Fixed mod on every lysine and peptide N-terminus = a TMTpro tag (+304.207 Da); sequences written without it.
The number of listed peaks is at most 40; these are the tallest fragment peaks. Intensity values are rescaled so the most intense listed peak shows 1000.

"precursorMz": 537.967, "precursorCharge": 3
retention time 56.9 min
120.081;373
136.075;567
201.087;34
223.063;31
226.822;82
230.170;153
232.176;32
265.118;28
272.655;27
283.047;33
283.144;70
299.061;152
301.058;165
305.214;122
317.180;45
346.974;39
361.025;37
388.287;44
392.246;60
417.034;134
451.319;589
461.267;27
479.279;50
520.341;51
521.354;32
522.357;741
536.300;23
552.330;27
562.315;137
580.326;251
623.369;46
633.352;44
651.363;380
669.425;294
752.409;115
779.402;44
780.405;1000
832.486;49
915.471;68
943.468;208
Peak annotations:
  451.319 y1
  522.357 y2
  669.425 y3
  832.486 y4
  392.246 b1
  479.279 b2
  580.326 b3
  651.363 b4
  780.405 b5
  943.468 b6
  461.267 b2-H2O
  562.315 b3-H2O
  633.352 b4-H2O
  552.330 a3
  623.369 a4
  752.409 a5
  915.471 a6
  201.087 internal AE
  120.081 Imm-F
  136.075 Imm-Y
  305.214 intact tag
Hits:
1. SSTAEYFAK 0.99
Modifications: only the fixed ones
Theoretical neutral mass: 1610.8801 Da
Matched intensity: 81%
Backbone bonds with an ion: 8 of 8
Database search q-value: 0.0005
Source protein: Type 2 DNA topoisomerase 6 subunit B (top6B, Q6MJB6)
Protein's organism: Bdellovibrio bacteriovorus
Measured neutral mass: 1610.879 Da
Residues the ladder does not order: none

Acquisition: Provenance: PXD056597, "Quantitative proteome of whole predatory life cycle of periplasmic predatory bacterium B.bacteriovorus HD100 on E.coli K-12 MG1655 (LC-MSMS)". The sample under study is from Bdellovibrio bacteriovorus HD100. Experimental condition: strain: HD100 and K-12 MG1655; material: cell pellet; genotype: wild type; medium: Ca/HEPES buffer. The digesting enzyme was trypsin. The instrument used was Orbitrap Fusion Lumos.